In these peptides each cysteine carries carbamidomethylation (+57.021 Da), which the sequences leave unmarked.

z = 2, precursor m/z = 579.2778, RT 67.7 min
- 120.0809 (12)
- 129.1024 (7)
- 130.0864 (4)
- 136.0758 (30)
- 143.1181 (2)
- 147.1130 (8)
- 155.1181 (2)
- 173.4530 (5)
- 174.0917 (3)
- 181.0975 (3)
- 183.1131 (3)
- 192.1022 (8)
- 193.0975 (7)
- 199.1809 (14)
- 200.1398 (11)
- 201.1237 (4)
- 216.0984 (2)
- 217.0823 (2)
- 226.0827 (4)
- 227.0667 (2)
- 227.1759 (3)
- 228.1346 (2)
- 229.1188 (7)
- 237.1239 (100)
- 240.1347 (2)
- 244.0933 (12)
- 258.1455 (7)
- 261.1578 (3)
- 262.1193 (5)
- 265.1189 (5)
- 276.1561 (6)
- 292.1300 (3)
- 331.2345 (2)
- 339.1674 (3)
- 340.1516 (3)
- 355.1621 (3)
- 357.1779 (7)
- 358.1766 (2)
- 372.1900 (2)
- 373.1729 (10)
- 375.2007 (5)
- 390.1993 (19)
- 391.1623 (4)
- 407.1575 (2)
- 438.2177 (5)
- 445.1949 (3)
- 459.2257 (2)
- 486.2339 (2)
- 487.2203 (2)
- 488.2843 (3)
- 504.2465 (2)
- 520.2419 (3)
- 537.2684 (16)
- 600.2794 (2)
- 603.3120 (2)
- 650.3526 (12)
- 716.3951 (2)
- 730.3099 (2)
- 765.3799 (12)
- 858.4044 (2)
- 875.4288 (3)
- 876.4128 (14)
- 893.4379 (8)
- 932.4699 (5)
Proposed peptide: TYQDLFNEK (firm)
PTMs: none | Chemical formula: C52H76N12O18 | Order not shown by the fragments: T1-Y2
Assignments: 120.0809 is Imm-F, 129.1024 is y1-18, 130.0864 is y1-17, 136.0758 is Imm-Y, 147.1130 is y1, 201.1237 is DL-28 internal, 216.0984 is QD-28 internal, 229.1188 is DL internal, 237.1239 is a2, 244.0933 is QD internal, 258.1455 is y2-18, 262.1193 is FN internal, 265.1189 is b2, 276.1561 is y2, 292.1300 is YQ internal, 357.1779 is QDL internal, 372.1900 is y3-18, 373.1729 is y3-17, 390.1993 is y3, 391.1623 is FNE internal, 407.1575 is YQD internal, 438.2177 is y7-18^2, 504.2465 is QDLF internal, 520.2419 is y4-17, 537.2684 is y4, 650.3526 is y5, 765.3799 is y6, 875.4288 is y7-18, 876.4128 is y7-17, 893.4379 is y7
Probable co-eluting peptide: IITDLDLNNK/2 at m/z 579.82, with 227.1759 is b2, 261.1578 is y2, 375.2007 is y3, 488.2843 is y4, 603.3120 is y5, 716.3951 is y6, 932.4699 is y8

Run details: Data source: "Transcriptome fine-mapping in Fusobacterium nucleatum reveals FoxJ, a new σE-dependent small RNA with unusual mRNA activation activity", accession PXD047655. The analysed material came from Fusobacterium nucleatum subsp. nucleatum ATCC 23726. Experimental condition: strain: ATCC 23726; material: cells; genome: NZ_CP028109.1. Protein cleavage by trypsin. Fragmentation: HCD; instrument: Orbitrap Fusion.